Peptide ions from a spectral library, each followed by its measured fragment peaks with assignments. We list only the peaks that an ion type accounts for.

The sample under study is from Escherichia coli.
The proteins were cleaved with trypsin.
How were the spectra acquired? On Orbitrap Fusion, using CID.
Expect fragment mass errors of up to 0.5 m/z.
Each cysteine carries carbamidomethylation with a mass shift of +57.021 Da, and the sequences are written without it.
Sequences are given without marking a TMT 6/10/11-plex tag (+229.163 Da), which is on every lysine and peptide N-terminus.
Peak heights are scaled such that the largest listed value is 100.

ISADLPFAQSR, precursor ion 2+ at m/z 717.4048
[315.3,7] [a1] [343.3,10] [b1] [473.3,14] [a3] [501.3,13] [b3] [599.2,7] [b4-17]
[616.3,100] [b4] [617.2,8] [b4+i] [708.4,33] [precursor-18^2] [729.3,14] [b5] [801.3,10] [y7-17]
[818.4,100] [y7] [819.5,16] [y7+i] [1004.6,9] [y9] [1091.5,39] [y10] [1092.5,8] [y10+i]
[1259.6,7] [b10]
Confidence: high

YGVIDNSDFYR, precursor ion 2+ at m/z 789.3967
[321.1,3] [y2-17] [365.2,4] [a1] [393.2,9] [b1] [450.2,12] [b2] [485.3,72] [y3]
[486.4,4] [y3+i] [521.3,7] [a3] [549.2,19] [b3] [600.2,6] [y4] [662.5,22] [b4]
[749.4,18] [a5] [777.4,81] [b5] [778.5,12] [b5+i] [780.5,37] [precursor-18^2] [801.4,62] [y6]
[802.4,6] [y6+i] [891.5,7] [b6] [916.4,13] [y7] [978.5,10] [b7] [1029.5,20] [y8]
[1076.5,4] [b8-17] [1093.5,100] [b8] [1128.5,4] [y9] [1185.6,34] [y10] [1186.5,8] [y10+i]
[1240.6,15] [b9] [1375.7,3] [a10] [1403.6,14] [b10]
Confidence: high

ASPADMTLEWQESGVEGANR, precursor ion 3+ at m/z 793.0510
[289.1,12] [y2] [417.1,36] [y4] [546.2,51] [y5] [643.3,34] [a5] [645.3,17] [y6]
[657.5,13] [b10-18^2] [666.4,31] [b10^2] [671.3,9] [b5] [702.3,30] [y7] [784.4,19] [b6-18]
[802.4,10] [b6] [829.3,10] [b13-18^2] [838.4,29] [b13^2] [858.0,59] [b14-18^2] [902.5,14] [y16-18^2]
[916.5,100] [b15^2] [918.4,34] [y9] [981.2,22] [b16^2] [1009.4,17] [b17^2] [1016.5,37] [b8]
[1017.5,14] [b8+i] [1044.9,25] [b18^2] [1046.3,12] [y10] [1047.4,9] [y10+i] [1145.5,70] [b9]
[1146.5,25] [b9+i] [1232.4,10] [y11] [1331.6,28] [b10]
Confidence: high